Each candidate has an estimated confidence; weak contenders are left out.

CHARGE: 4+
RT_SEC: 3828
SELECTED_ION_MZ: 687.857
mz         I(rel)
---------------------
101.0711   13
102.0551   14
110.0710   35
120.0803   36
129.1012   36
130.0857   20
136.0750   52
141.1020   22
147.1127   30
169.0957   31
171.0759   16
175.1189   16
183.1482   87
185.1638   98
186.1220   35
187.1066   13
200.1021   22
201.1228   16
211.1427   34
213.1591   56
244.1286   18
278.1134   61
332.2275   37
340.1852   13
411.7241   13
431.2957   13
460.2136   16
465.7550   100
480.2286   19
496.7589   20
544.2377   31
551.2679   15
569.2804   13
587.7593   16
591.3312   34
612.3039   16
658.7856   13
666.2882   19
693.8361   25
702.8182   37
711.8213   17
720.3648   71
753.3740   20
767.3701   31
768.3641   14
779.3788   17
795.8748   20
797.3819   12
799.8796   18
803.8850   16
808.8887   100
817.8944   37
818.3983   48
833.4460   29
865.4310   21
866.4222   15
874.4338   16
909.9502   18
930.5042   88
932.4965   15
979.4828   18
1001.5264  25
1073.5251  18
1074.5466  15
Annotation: 465.7550 y7++ | 808.8887 b15-H2O++ | 185.1638 a2 | 930.5042 y7 | 183.1482 internal PI-CO | 720.3648 y5 | 213.1591 b2 | 818.3983 b15++ M+1 | 817.8944 b15++ | 332.2275 y2 | 120.0803 immonium F | 129.1012 y1-H2O | 110.0710 immonium H | 211.1427 internal PI | 591.3312 y4 | 169.0957 internal AP | 767.3701 b14++ | 147.1127 y1 | 833.4460 y6 | 693.8361 b13++ | 1001.5264 y8 | 141.1020 internal AP-CO | 200.1021 internal AQ | 865.4310 b16-H2O++ | 130.0857 y1-NH3 | 909.9502 b17++ | 1073.5251 b10 | 874.4338 b16++ | 102.0551 immonium E | 101.0711 immonium Q | 340.1852 internal PIE | 431.2957 y3
Possible identities:
  IVAQATHSQHPSEFTIAPIEC(+57.02)VK(+57.02)K (90%)
Modifications: carbamidomethylation on C21 and carbamidomethylation on K23 | Elemental formula: C121H194N34O37S | Calculated monoisotopic mass: 2747.4065 Da | Share of listed intensity explained: 66% | Bonds covered: 13 of 23 | Residues whose order the peaks leave open: I1-V2, A3-H10, P11-E13

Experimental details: Digested with trypsin. Fragmentation was carried out by HCD, with Q Exactive as the instrument.